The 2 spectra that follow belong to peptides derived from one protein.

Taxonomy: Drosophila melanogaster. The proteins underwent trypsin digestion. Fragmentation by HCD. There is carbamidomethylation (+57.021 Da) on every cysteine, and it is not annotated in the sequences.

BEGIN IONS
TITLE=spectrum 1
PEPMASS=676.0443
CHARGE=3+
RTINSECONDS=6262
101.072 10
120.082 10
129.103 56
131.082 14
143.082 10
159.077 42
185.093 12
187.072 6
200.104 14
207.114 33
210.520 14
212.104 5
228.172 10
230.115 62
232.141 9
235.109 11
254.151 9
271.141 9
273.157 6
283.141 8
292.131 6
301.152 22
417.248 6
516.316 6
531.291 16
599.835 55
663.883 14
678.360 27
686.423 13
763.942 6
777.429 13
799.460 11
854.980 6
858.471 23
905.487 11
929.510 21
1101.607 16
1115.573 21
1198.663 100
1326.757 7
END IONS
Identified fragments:
- 101.072: imm Q
- 120.082: imm F
- 131.082: a2
- 143.082: int(AA)
- 159.077: b2
- 187.072: int(EG)
- 200.104: int(AQ)
- 212.104: b3-H2O
- 228.172: int(VK)
- 230.115: b3
- 232.141: y2
- 271.141: int(AAQ)
- 273.157: a4
- 283.141: b4-H2O
- 301.152: b4
- 531.291: y5
- 599.835: y11 2+
- 663.883: y12 2+
- 678.360: y6
- 763.942: y14 2+
- 777.429: y7
- 799.460: y15 2+
- 854.980: y16-NH3 2+
- 905.487: y8
- 1101.607: y10
- 1198.663: y11
- 1326.757: y12
Possible sequences:
1. SAAAQATVKPPVQVFGLEGR, probability 0.99

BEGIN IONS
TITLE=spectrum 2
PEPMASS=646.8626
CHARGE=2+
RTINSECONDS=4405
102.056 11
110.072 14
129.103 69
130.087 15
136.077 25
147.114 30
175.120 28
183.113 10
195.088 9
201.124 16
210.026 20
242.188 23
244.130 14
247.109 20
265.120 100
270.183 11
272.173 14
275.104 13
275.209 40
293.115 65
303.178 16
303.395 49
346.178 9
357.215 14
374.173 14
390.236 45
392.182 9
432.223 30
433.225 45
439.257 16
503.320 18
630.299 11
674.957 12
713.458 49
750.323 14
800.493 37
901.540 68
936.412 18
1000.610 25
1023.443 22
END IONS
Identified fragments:
- 102.056: a1
- 129.103: y1-H2O
- 130.087: y1-NH3
- 136.077: imm Y
- 147.114: y1
- 183.113: int(VT-H2O)
- 201.124: int(VT)
- 244.130: int(N[+0.9840]K)
- 265.120: a2
- 275.104: b2-H2O
- 275.209: y2
- 293.115: b2
- 357.215: int(IN[+0.9840]K)
- 374.173: b3-H2O
- 390.236: y3
- 392.182: b3
- 439.257: int(PIIN[+0.9840])
- 503.320: y4
- 713.458: y6
- 800.493: y7
- 901.540: y8
- 1000.610: y9
Possible sequences:
1. EYVTSPIIN[+0.9840]KK, probability 0.99

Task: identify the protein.
ATP synthase subunit O, mitochondrial (ATPsynO, Q24439).

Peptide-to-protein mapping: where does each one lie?
SAAAQATVKPPVQVFGLEGR (16-35), EYVTSPIINKK (72-82).

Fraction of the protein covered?
Coverage = 31/209 residues = 15%.